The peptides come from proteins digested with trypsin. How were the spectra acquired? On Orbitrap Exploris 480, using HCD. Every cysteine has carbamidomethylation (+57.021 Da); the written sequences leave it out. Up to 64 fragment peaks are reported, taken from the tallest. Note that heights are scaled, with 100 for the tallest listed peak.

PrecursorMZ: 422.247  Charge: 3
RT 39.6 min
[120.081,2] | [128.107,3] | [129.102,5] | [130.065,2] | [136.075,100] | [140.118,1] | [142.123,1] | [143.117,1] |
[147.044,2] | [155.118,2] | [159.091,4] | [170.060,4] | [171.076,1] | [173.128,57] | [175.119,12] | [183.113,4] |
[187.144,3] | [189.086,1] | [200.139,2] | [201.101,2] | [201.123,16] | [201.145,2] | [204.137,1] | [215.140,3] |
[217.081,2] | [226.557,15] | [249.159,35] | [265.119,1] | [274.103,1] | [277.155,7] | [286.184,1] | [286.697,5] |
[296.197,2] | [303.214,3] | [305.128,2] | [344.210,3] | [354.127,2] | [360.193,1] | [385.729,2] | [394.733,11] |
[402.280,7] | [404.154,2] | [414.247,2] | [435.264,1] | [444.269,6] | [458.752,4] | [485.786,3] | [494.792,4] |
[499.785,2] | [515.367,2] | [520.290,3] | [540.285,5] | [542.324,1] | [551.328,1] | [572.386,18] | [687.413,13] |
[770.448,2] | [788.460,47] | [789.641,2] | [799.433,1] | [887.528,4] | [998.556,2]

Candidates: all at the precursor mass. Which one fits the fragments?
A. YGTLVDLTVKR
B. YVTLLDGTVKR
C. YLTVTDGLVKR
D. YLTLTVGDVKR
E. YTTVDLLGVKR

The answer is C, YLTVTDGLVKR.

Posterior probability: 99%
Peak assignments:
- imm Y, 136.075
- TV-CO internal, 173.128
- y1, 175.119
- TV-H2O internal, 183.113
- LT-CO internal, 187.144
- TD-CO internal, 189.086
- TV internal, 201.123
- LT internal, 215.140
- TD internal, 217.081
- a2, 249.159
- TDG internal, 274.103
- b2, 277.155
- y2-NH3, 286.184
- y5 2+, 286.697
- y2, 303.214
- y6 2+, 344.210
- b3-H2O, 360.193
- y7-H2O 2+, 385.729
- y7 2+, 394.733
- y3, 402.280
- y8-H2O 2+, 435.264
- y8 2+, 444.269
- y9-H2O 2+, 485.786
- y9 2+, 494.792
- y4, 515.367
- y10-H2O 2+, 542.324
- y10 2+, 551.328
- y5, 572.386
- y6, 687.413
- y7-H2O, 770.448
- y7, 788.460
- y8, 887.528